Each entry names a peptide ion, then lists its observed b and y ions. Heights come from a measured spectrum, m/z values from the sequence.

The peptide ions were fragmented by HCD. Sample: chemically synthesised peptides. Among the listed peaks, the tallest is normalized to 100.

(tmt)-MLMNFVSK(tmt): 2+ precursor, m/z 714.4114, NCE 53
1. 361.211|100 "b1"
2. 376.276|13 "y1"
3. 463.308|16 "y2"
4. 474.295|40 "b2"
5. 562.376|4 "y3"
6. 605.335|17 "b3"
7. 719.378|14 "b4"
8. 866.447|1 "b5"

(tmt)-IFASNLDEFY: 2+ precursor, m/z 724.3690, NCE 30
1. 182.081|28 "y1"
2. 329.150|58 "y2"
3. 343.254|15 "b1"
4. 490.323|20 "b2"
5. 561.360|54 "b3"
6. 648.392|26 "b4"
7. 762.435|100 "b5"
8. 875.519|39 "b6"
9. 990.546|52 "b7"
10. 1119.588|84 "b8"
11. 1266.657|4 "b9"

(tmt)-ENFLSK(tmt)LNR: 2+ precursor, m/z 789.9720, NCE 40
1. 175.119|100 "y1"
2. 289.162|22 "y2"
3. 359.213|98 "b1"
4. 402.246|27 "y3"
5. 423.772|5 "y5++"
6. 473.256|83 "b2"
7. 553.848|5 "y7++"
8. 589.353|32 "b6++"
9. 610.869|20 "y8++"
10. 620.324|83 "b3"
11. 645.895|15 "b7++"
12. 702.916|34 "b8++"
13. 733.408|61 "b4"
14. 759.504|20 "y4"
15. 820.440|37 "b5"
16. 846.536|41 "y5"
17. 959.620|32 "y6"
18. 1106.688|41 "y7"
19. 1177.698|12 "b6"
20. 1220.731|78 "y8"
21. 1290.782|10 "b7"

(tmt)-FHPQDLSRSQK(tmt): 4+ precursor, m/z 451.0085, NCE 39
1. 257.652|7 "b2++"
2. 306.179|1 "b3++"
3. 370.208|3 "b4++"
4. 374.237|3 "y4++"
5. 376.276|18 "y1"
6. 377.239|96 "b1"
7. 417.753|12 "y5++"
8. 427.722|8 "b5++"
9. 429.912|18 "y9+++"
10. 474.295|57 "y6++"
11. 475.598|1 "y10+++"
12. 484.264|1 "b6++"
13. 504.334|6 "y2"
14. 514.298|74 "b2"
15. 531.809|84 "y7++"
16. 591.366|15 "y3"
17. 595.838|100 "y8++"
18. 644.365|30 "y9++"

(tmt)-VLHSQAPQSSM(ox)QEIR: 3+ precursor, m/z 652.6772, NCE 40
1. 175.119|18 "y1"
2. 288.203|25 "y2"
3. 290.194|52 "b3++"
4. 329.239|41 "b1"
5. 333.710|33 "b4++"
6. 397.740|31 "b5++"
7. 417.246|4 "y3"
8. 433.258|15 "b6++"
9. 442.323|100 "b2"
10. 481.785|2 "b7++"
11. 545.304|7 "y4"
12. 579.382|35 "b3"
13. 666.414|25 "b4"
14. 692.340|2 "y5"
15. 779.372|4 "y6"
16. 794.472|17 "b5"
17. 865.509|9 "b6"
18. 994.462|6 "y8"
19. 1091.515|8 "y9"
20. 1162.552|1 "y10"

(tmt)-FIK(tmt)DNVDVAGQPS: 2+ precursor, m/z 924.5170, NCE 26
1. 203.103|26 "y2"
2. 331.161|2 "y3"
3. 377.239|1 "b1"
4. 459.220|1 "y5"
5. 490.323|1 "b2"
6. 588.363|2 "b6++"
7. 645.877|22 "b7++"
8. 695.411|12 "b8++"
9. 730.929|18 "b9++"
10. 759.440|9 "b10++"
11. 823.469|100 "b11++"
12. 871.996|2 "b12++"
13. 962.608|4 "b4"
14. 1175.719|1 "b6"
15. 1290.746|3 "b7"
16. 1389.814|2 "b8"
17. 1460.851|2 "b9"
18. 1517.873|2 "b10"
19. 1645.931|3 "b11"

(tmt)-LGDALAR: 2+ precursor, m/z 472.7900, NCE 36
1. 175.119|81 "y1"
2. 246.156|6 "y2"
3. 343.254|18 "b1"
4. 400.276|6 "b2"
5. 430.277|100 "y4"
6. 515.303|97 "b3"
7. 545.304|5 "y5"
8. 586.340|88 "b4"
9. 602.326|26 "y6"
10. 699.424|54 "b5"
11. 770.461|22 "b6"

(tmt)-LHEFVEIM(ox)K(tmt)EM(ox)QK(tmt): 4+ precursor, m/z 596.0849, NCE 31
1. 240.660|13 "b2++"
2. 252.671|1 "y2++"
3. 305.182|68 "b3++"
4. 326.189|3 "y3++"
5. 343.254|6 "b1"
6. 376.276|18 "y1"
7. 378.716|100 "b4++"
8. 390.710|1 "y4++"
9. 428.250|38 "b5++"
10. 428.907|4 "y6+++"
11. 466.601|8 "y7+++"
12. 480.313|31 "b2"
13. 492.771|77 "b6++"
14. 504.334|19 "y2"
15. 509.616|2 "y8+++"
16. 534.642|8 "b9+++"
17. 542.638|2 "y9+++"
18. 549.313|10 "b7++"
19. 569.339|30 "y5++"
20. 577.657|8 "b10+++"
21. 609.356|44 "b3"
22. 622.831|5 "b8++"
23. 626.668|2 "b11+++"
24. 642.856|46 "y6++"
25. 651.370|10 "y3"
26. 699.398|38 "y7++"
27. 756.424|31 "b4"
28. 763.920|54 "y8++"
29. 780.412|8 "y4"
30. 801.460|2 "b9++"
31. 813.454|23 "y9++"
32. 855.493|22 "b5"
33. 865.981|2 "b10++"
34. 886.988|7 "y10++"
35. 951.509|1 "y11++"
36. 984.535|22 "b6"
37. 1097.619|3 "b7"

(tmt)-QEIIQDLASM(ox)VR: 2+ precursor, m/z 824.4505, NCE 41
1. 175.119|54 "y1"
2. 274.187|22 "y2"
3. 358.229|48 "b1"
4. 487.271|100 "b2"
5. 600.355|73 "b3"
6. 692.376|2 "y6"
7. 713.440|59 "b4"
8. 841.498|20 "b5"
9. 956.525|95 "b6"
10. 1069.609|17 "b7"
11. 1140.646|15 "b8"
12. 1227.678|14 "b9"

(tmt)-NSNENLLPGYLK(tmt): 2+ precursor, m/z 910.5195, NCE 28
1. 344.213|10 "b1"
2. 376.276|30 "y1"
3. 431.245|7 "b2"
4. 489.360|12 "y2"
5. 545.288|5 "b3"
6. 652.423|3 "y3"
7. 674.331|11 "b4"
8. 709.445|4 "y4"
9. 788.374|12 "b5"
10. 806.497|100 "y5"
11. 919.581|14 "y6"
12. 1014.542|51 "b7"
13. 1032.666|3 "y7"
14. 1146.708|4 "y8"
15. 1331.679|2 "b10"
16. 1444.763|2 "b11"